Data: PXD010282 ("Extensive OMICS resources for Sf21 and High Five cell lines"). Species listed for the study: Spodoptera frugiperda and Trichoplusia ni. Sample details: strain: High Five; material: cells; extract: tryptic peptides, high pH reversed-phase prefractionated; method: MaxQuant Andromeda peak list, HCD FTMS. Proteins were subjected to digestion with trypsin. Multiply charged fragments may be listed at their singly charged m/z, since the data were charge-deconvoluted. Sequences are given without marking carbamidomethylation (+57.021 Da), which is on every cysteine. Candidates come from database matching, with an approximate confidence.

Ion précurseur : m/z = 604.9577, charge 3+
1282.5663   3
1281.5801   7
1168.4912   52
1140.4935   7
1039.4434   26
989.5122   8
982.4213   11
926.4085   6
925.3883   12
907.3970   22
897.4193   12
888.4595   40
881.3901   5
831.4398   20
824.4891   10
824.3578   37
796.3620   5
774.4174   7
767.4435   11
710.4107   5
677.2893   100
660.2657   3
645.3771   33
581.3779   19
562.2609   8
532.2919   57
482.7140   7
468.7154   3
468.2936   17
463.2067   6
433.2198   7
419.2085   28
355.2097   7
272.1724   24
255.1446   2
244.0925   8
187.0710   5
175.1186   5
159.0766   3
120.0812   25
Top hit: RFEEDFTGGELIM(ox)PR (firm, 99%)
Modified residues: oxidation on M13 | Bonds covered: 12 of 14 | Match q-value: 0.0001 | From protein: U3 small nucleolar RNA-associated protein 25 homolog (LOC113504781, A0A7E5WQJ0) | Protein positions: 377-391 | Organism: Trichoplusia ni | Neutral mass: 1811.851 Da | Residues the ladder does not order: R1-E3
Annotation:
m/z 120.0812: imm F
m/z 159.0766: internal TG
m/z 175.1186: y1
m/z 187.0710: internal GE
m/z 244.0925: internal GGE
m/z 255.1446: y2-NH3
m/z 272.1724: y2
m/z 355.2097: y3-CH4SO
m/z 419.2085: y3
m/z 433.2198: b3
m/z 463.2067: b7²⁺
m/z 468.2936: y4-CH4SO
m/z 482.7140: b8-H2O²⁺
m/z 532.2919: y4
m/z 562.2609: b4
m/z 581.3779: y5-CH4SO
m/z 645.3771: y5
m/z 660.2657: b5-NH3
m/z 677.2893: b5
m/z 767.4435: y7-CH4SO
m/z 774.4174: y6
m/z 796.3620: a6
m/z 824.3578: b6
m/z 831.4398: y7
m/z 888.4595: y8
m/z 907.3970: b7-H2O
m/z 982.4213: b8
m/z 989.5122: y9
m/z 1039.4434: b9
m/z 1140.4935: a10
m/z 1168.4912: b10
m/z 1281.5801: b11